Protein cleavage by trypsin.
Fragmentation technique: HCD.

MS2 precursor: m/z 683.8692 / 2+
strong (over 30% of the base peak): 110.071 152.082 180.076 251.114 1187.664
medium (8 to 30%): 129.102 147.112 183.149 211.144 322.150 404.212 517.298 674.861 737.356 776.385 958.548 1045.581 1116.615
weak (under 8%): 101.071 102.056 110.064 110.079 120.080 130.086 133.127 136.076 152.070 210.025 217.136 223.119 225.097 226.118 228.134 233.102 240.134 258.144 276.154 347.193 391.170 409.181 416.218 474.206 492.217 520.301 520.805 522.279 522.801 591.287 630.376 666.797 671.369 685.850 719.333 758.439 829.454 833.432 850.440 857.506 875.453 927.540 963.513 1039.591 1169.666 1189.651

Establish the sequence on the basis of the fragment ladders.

Precursor m/z 683.8692, charge 2+, neutral mass 1365.724 Da.

y ions read from the C-terminal end; the starting point is water plus a proton (19.018):
y1 147.112: +128.094 = K
y2 276.154: +129.042 = E
y3 347.193: +71.039 = A
y4 404.212: +57.019 = G
y5 517.298: +113.086 = L/I
y6 630.376: +113.078 = L/I
y7 758.439: +128.063 = Q
y8 857.506: +99.067 = V
y9 958.548: +101.042 = T
y10 1045.581: +87.033 = S
y11 1116.615: +71.034 = A
y12 1187.664: +71.049 = A
Between the last y ion and the whole peptide (MH+): 179.07 = H with the terminal +42.01

Starting from a proton (1.007), the b series reads from the N-terminus:
b1 180.076: +179.069 = H with the terminal +42.01
b2 251.114: +71.038 = A
b3 322.150: +71.036 = A
b4 409.181: +87.031 = S
b? 737.356: +328.175 = an unassigned stretch
b? 850.440: +113.084 = L/I
b? 963.513: +113.073 = L/I

The matching peptide is [Acetyl]-HAASTVQILGAEK; 1365.725 Da is its calculated mass. The steps do not tell L from I, so the letters chosen there are not shown by the ladders.

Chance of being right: 99%
Peak annotations: Imm-Q 101.071, Imm-E 102.056, Imm-H 110.071, y1-H2O 129.102, y1-NH3 130.086, y1 147.112, a1 152.082, b1 180.076, a2 223.119, int. VQ 228.134, b2-H2O 233.102, b2 251.114, y2-H2O 258.144, y2 276.154, b3 322.150, y3 347.193, b4-H2O 391.170, y4 404.212, b4 409.181, b5-H2O 492.217, y5 517.298, b6-H2O 591.287, y6 630.376, parent-H2O++ 674.861, b7 737.356, y7 758.439, b8 850.440, y8 857.506, y9 958.548, b9 963.513, y10 1045.581, y11 1116.615, y12 1187.664